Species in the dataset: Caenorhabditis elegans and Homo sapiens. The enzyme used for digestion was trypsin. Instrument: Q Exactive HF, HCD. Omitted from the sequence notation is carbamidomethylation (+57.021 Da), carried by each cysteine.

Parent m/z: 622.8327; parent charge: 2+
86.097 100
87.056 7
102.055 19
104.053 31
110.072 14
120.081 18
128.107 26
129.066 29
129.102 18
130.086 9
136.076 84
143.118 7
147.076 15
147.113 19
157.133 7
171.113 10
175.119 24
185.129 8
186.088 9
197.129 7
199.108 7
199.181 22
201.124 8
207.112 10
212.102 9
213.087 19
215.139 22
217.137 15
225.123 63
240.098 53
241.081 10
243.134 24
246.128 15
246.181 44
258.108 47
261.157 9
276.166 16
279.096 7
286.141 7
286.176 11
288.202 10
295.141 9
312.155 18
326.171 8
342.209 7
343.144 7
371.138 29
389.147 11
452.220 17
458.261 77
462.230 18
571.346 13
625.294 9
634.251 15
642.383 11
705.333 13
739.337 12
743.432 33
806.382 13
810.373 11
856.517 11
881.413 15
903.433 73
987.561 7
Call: EQMITALPDVK
Posterior probability: 99%
Alternative assignments: none
Monoisotopic mass: 1243.6482 Da
Error: +2.1 ppm
Share of listed intensity explained: 48%
Bond coverage: 8 of 10
From protein: Protein phosphatase ppm-1.G (ppm-1.G, P49595)
Residues: 402-412
Species: Caenorhabditis elegans
Fragment assignments: 86.10 (Imm-L/I) | 102.06 (a1) | 104.05 (Imm-M) | 129.10 (y1-H2O) | 130.09 (y1-NH3) | 147.11 (y1) | 157.13 (int(AL-CO)) | 185.13 (int(AL)) | 197.13 (int(IT-H2O)) | 213.09 (int(PD)) | 215.14 (int(IT)) | 240.10 (b2-H2O) | 241.08 (b2-NH3) | 246.18 (y2) | 258.11 (b2) | 286.18 (y5²⁺) | 312.16 (int(PDV)) | 326.17 (int(LPD)) | 371.14 (b3-H2O) | 389.15 (b3) | 458.26 (y4) | 571.35 (y5) | 642.38 (y6) | 743.43 (y7) | 856.52 (y8) | 987.56 (y9)